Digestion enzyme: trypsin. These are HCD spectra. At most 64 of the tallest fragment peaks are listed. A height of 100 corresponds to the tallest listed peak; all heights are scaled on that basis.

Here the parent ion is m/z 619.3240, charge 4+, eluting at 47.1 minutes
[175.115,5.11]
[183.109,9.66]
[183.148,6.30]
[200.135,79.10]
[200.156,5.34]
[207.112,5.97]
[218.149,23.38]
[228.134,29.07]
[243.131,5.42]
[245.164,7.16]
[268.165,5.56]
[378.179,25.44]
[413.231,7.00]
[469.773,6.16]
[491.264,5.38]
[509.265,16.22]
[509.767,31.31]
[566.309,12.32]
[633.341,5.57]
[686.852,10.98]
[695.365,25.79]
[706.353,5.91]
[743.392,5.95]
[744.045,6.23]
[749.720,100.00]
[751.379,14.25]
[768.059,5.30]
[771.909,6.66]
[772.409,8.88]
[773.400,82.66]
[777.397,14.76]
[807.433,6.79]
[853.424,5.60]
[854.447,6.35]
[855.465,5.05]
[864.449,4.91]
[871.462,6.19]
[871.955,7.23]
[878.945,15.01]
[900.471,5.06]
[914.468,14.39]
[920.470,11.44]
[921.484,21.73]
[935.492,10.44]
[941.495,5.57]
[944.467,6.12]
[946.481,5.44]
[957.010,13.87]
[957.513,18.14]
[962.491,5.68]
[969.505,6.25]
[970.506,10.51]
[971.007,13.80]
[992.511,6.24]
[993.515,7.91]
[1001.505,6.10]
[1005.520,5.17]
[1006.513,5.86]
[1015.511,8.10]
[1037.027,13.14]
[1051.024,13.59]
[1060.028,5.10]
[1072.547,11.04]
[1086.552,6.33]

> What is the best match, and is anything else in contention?
[Carbamidomethyl]-VAYWRQAGLSYIRFSQIC[Carbamidomethyl]AK
Probability: 85%
Lower-ranked matches: other (prob. 15%)

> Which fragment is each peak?
218.149 is y2 | 228.134 is b2 | 378.179 is y3 | 491.264 is y4 | 633.341 is y16(3+) | 686.852 is y11(2+) | 695.365 is y17(3+) | 706.353 is y6 | 743.392 is y12(2+) | 749.720 is y18(3+) | 771.909 is y13(2+) | 772.409 is y13(2+) iso1 | 773.400 is y19(3+) | 807.433 is y14(2+) | 853.424 is y7 | 871.462 is y15(2+) | 914.468 is b7-H2O | 992.511 is b16(2+)

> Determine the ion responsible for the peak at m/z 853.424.
Assignment for m/z 853.424: y7, i.e. the last 7 residues (FSQICAK), charge 1+.

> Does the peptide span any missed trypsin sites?
Yes, 2: after R5 and R13.

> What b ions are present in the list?
b2 and b16.

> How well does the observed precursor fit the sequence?
m/z calculated: 619.3245. Resulting error: -0.8 ppm.